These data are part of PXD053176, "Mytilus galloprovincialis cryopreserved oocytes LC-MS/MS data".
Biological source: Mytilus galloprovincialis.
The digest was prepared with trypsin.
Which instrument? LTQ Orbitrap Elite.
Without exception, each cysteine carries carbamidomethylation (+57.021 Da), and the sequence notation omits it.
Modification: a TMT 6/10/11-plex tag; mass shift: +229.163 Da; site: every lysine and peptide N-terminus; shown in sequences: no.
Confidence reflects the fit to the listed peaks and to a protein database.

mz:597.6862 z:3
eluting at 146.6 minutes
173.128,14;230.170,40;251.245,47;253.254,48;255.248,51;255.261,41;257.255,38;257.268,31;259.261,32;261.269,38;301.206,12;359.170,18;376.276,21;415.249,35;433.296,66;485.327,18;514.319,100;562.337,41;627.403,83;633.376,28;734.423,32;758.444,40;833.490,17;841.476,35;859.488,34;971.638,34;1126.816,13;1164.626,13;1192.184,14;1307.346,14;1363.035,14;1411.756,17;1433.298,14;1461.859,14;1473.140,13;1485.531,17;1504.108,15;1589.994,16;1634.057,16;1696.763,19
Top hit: ANVLMTVVTAEGK
Conf.: 99%
Alternatives: none close
Elemental formula: C73[13C]8H141N17[15N]2O23S; Calculated mass: 1790.0378 Da; Precursor error: -0.5 ppm; Intensity explained: 48%; Backbone bonds with an ion: 12 of 12; Protein: Renin receptor (MGAL_10B083574, A0A8B6E7H1); Protein positions: 231-243; Residues the ladder does not order: none
Peak identities:
- cleaved tag, 230.170
- b1+, 301.206
- y1+, 376.276
- b2+, 415.249
- y2+, 433.296
- b3+, 514.319
- y3+, 562.337
- b4+, 627.403
- y4+, 633.376
- y5+, 734.423
- b5+, 758.444
- y6+, 833.490
- b6-H2O+, 841.476
- b6+, 859.488